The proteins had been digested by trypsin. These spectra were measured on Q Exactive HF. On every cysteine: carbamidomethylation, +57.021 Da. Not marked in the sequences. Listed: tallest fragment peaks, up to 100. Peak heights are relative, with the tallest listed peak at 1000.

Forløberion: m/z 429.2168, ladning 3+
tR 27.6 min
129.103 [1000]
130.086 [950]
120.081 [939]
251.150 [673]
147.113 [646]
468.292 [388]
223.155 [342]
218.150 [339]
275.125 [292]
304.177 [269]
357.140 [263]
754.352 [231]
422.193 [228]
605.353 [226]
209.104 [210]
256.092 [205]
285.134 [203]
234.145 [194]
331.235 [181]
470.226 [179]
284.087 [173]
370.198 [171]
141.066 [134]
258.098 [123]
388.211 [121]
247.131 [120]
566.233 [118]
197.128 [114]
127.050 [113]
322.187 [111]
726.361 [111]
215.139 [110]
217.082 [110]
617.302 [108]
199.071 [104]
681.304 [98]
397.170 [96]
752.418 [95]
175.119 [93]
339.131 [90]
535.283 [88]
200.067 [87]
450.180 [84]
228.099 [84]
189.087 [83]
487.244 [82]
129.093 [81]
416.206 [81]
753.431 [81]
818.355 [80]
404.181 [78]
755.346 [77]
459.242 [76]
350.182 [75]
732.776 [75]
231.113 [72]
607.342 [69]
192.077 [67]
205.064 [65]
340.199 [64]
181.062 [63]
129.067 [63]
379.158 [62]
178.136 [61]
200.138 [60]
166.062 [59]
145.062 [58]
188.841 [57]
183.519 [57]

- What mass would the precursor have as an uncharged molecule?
  Neutral mass = 3 × (m/z − 1.00728) = 1284.629 Da.

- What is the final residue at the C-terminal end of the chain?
  Lysine (K)

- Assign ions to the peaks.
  [(147.113, "y1 +K"), (218.150, "y2 +A"), (331.235, "y3 +L"), (468.292, "y4 +H"), (605.353, "y5 +H"), (752.418, "y6 +F"), (205.064, "b2 +M[Oxidation]G"), (818.355, "b7"), (129.103, "y1-H2O"), (130.086, "y1-NH3"), (200.138, "y2-H2O"), (141.066, "b2-CH4SO"), (228.099, "b3-CH4SO"), (357.140, "b4-CH4SO"), (470.226, "b5-CH4SO"), (754.352, "b7-CH4SO"), (322.187, "internal HLA"), (388.211, "internal HHL"), (422.193, "internal FHH"), (120.081, "F immonium")]

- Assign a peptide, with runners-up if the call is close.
  1. M[Oxidation]GSEIFHHLAK, probability 0.99

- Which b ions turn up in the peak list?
  b2 and b7.